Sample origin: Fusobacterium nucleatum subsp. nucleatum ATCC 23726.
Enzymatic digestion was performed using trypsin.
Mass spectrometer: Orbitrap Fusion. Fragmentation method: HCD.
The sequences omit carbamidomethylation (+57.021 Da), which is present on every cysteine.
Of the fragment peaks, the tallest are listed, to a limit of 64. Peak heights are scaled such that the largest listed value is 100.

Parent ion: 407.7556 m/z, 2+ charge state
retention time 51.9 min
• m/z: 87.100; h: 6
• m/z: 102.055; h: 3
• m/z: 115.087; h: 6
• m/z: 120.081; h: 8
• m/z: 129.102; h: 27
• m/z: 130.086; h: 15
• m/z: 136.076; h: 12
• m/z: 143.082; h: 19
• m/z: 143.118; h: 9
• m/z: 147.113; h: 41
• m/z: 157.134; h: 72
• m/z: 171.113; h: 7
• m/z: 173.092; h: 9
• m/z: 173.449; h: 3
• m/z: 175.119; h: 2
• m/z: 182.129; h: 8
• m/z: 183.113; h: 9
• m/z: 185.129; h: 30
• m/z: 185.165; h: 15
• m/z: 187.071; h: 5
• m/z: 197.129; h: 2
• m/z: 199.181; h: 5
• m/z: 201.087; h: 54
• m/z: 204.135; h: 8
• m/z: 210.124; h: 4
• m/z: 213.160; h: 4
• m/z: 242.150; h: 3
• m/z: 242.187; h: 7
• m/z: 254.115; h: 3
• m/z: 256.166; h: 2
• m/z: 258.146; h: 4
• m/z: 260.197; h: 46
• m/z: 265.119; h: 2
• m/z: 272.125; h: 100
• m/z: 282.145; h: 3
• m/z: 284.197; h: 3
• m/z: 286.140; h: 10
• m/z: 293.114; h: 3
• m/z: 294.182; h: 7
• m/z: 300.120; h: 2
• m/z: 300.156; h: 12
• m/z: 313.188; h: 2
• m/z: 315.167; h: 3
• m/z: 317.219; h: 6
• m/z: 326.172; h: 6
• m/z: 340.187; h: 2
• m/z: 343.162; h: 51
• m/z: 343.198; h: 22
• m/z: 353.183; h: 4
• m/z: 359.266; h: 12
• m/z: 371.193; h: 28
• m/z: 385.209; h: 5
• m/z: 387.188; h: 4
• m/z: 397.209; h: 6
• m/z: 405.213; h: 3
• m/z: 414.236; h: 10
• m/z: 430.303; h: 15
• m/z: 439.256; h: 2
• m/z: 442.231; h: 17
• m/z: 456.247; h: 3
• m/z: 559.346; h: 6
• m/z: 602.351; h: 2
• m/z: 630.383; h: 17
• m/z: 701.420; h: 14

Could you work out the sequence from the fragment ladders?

Precursor m/z 407.7556 at 2+ works out to 813.497 Da neutral mass.

y series | from C-terminus | start H2O + H+ (19.018):
y1 147.113: +128.095 = K
y2 260.197: +113.084 = L/I
y3 359.266: +99.069 = V
y4 430.303: +71.037 = A
y5 559.346: +129.043 = E
y6 630.383: +71.037 = A
y7 701.420: +71.037 = A
MH+ - last y ion: 113.08 = L/I

b series read N-terminus first; origin at a proton (1.007):
b2 185.129: +184.122 = possibly A + L/I (order not shown)
b3 256.166: +71.037 = A
b4 385.209: +129.043 = E
b5 456.247: +71.038 = A
Step from the last b ion to MH+ less water: 340.25 = a gap, left open

The sequence assigned to this spectrum is LAAEAVIK, and its computed mass is 813.496 Da. The masses do not tell L from I, so that choice is not read from the ladders.

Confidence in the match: very strong
Explained peaks: y1 at 147.11; y2 at 260.20; y3 at 359.27; y4 at 430.30; y5 at 559.35; y6 at 630.38; y7 at 701.42; b2 at 185.13; b3 at 256.17; b4 at 385.21; b5 at 456.25; y1-H2O at 129.10; y1-NH3 at 130.09; y2-H2O at 242.19; a2 at 157.13; int. AAE-H2O at 254.12; int. AAE at 272.13; int. EAV-H2O at 282.15; int. AVI at 284.20; int. EAV at 300.16; int. AAEA at 343.16; int. AEAV at 371.19; immonium E at 102.06